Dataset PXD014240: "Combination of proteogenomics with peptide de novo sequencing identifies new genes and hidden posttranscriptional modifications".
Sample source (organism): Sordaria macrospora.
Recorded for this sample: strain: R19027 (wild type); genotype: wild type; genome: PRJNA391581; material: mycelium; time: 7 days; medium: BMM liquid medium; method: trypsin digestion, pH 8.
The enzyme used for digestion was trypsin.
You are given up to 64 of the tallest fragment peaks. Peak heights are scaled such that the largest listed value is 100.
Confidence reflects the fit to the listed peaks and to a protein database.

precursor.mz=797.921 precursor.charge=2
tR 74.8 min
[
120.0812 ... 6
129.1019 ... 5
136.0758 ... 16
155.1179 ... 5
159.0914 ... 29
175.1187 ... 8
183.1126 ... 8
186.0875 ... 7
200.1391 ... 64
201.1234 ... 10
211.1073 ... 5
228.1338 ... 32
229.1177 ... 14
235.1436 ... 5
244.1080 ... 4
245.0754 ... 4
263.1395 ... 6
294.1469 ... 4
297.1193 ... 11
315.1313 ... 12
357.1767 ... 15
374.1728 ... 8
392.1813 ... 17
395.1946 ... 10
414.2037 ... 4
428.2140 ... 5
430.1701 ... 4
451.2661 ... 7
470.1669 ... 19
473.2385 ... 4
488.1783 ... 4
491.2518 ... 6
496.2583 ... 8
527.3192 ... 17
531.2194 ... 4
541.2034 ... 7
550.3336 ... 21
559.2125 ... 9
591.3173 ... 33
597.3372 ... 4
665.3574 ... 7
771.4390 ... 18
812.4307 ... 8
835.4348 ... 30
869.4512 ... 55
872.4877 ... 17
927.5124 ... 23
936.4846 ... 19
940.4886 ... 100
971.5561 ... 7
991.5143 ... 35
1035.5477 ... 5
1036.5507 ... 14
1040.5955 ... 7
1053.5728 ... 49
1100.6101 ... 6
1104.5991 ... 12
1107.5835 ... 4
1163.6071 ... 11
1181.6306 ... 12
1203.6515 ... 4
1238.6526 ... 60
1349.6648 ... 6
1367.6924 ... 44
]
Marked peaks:
* 175.1187 = y1
* 451.2661 = y3
* 550.3336 = y4
* 665.3574 = y5
* 812.4307 = y6
* 869.4512 = y7
* 940.4886 = y8
* 1053.5728 = y9
* 1181.6306 = y10
* 591.3173 = y10++
* 1238.6526 = y11
* 1367.6924 = y12
* 228.1338 = b2
* 357.1767 = b3
* 1036.5507 = y9-NH3
* 211.1073 = b2-NH3
* 200.1391 = a2
* 186.0875 = int GQ
* 235.1436 = int VY-CO
* 263.1395 = int VY
* 297.1193 = int EGQ-H2O
* 315.1313 = int EGQ
* 428.2140 = int IEGQ
* 491.2518 = int DVYL
* 120.0812 = Imm-F
* 136.0758 = Imm-Y
Matches:
- NIEGQIAGFDVYLR (prob. 90%)
Mods: none
Elemental formula: C72H111N19O22
Calculated monoisotopic mass: 1593.8151 Da
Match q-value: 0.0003
Species: Sordaria macrospora
Precursor neutral mass: 1593.827 Da
Order not fixed by the main ion series: N1-I2, Y12-L13